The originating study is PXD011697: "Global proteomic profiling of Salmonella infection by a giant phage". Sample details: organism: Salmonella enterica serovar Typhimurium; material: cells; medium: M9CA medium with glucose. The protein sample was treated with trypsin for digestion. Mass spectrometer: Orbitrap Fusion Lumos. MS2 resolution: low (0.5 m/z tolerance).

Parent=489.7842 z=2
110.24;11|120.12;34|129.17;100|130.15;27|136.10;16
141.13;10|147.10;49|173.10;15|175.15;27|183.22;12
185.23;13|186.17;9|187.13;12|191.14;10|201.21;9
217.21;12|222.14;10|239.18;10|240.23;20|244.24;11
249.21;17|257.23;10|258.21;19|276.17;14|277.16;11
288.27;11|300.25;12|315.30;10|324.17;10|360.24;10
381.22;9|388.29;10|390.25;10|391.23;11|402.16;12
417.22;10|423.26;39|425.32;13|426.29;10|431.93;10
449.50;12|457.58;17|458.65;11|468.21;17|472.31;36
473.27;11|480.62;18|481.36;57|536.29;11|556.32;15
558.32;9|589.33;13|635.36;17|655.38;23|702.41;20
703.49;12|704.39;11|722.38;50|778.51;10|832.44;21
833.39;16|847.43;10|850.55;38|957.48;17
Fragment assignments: 120.12 -> Imm-F, 129.17 -> y1-H2O+, 147.10 -> y1+, 239.18 -> b2-H2O+, 257.23 -> b2+, 276.17 -> y2+, 423.26 -> y3+, 425.32 -> b4-H2O+, 480.62 -> parent-H2O++, 536.29 -> y4+, 556.32 -> b5+, 635.36 -> y5+, 722.38 -> y6+, 832.44 -> b7+, 850.55 -> y7+
Putative peptide: KQSVIFEK
Reliability: 99%
Mods: none; Explained intensity: 38%; Precursor neutral mass: 977.554 Da; Order not fixed by the main ion series: none